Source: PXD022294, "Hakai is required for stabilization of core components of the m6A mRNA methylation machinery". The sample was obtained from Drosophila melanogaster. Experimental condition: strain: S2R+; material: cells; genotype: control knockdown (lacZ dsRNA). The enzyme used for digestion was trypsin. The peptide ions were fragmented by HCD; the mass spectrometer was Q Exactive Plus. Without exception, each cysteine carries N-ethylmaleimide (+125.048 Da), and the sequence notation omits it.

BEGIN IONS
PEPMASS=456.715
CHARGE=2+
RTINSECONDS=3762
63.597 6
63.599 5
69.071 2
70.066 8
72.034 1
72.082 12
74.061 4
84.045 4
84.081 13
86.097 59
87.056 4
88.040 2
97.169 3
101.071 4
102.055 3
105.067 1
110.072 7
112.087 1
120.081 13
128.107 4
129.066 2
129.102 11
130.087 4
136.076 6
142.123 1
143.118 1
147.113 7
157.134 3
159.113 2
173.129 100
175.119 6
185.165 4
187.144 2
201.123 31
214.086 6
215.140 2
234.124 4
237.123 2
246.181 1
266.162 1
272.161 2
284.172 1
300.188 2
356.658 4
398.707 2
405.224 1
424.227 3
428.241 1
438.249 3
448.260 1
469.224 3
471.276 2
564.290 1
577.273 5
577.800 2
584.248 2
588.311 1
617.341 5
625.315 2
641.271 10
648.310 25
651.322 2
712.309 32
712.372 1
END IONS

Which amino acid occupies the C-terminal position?
Residue: arginine (R).

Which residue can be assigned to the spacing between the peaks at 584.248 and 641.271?
The difference is 57.023, which corresponds to glycine (G), residue mass 57.021.

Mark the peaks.
175.12 (y1); 469.22 (y3); 584.25 (y4); 641.27 (y5); 712.31 (y6); 356.66 (y6²⁺); 201.12 (b2); 272.16 (b3); 405.22 (y3-CH4SO); 577.27 (y5-CH4SO); 648.31 (y6-CH4SO); 173.13 (a2); 101.07 (internal AG-CO); 129.07 (internal AG); 86.10 (imm L/I); 88.04 (imm D); 112.09 (imm R-NH3); 120.08 (imm F)

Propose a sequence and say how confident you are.
1) SIAGDM(ox)FR: 0.99

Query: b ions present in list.
b2 and b3.

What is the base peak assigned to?
The peak at m/z 173.129 is a2: the first 2 residues (SI), charge 1+, minus CO.

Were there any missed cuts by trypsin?
None present.